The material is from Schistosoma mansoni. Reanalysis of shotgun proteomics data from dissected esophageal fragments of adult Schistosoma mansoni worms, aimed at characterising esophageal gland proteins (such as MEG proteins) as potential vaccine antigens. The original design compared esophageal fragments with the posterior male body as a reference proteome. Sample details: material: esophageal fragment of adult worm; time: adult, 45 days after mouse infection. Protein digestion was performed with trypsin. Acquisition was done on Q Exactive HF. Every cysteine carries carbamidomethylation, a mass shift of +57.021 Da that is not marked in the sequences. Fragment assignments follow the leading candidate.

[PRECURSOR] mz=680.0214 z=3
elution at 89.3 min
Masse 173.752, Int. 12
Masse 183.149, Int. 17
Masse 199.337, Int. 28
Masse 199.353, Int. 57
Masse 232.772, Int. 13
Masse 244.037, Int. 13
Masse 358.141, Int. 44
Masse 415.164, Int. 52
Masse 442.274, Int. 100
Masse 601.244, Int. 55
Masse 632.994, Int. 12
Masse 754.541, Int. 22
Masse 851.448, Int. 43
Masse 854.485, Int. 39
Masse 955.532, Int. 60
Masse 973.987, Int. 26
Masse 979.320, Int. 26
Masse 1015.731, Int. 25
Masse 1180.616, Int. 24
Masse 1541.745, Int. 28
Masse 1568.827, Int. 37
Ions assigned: y_4+ = 442.274 | y_8+ = 854.485 | y_9+ +T = 955.532 | b_3+ +[Gln->pyro-Glu]-QVM[Oxidation] = 358.141 | b_4+ +G = 415.164 | b_5+ +W = 601.244
Best candidate: [Gln->pyro-Glu]-QVM[Oxidation]GWIQQLTGQNIPLGR
Probability correct: 90%
Modifications: cyclisation to pyroglutamate on the N-terminus and oxidation on M3
Theoretical neutral mass: 2037.0466 Da
Intensity explained: 48%
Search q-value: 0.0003
Source protein: Calponin (A0A3Q0KL35)
Location: 29-46
Protein's organism: Schistosoma mansoni
Observed mass: 2037.042 Da
Stretches of unproven order: Q1-M3, I6-L9, G11-I14, P15-R18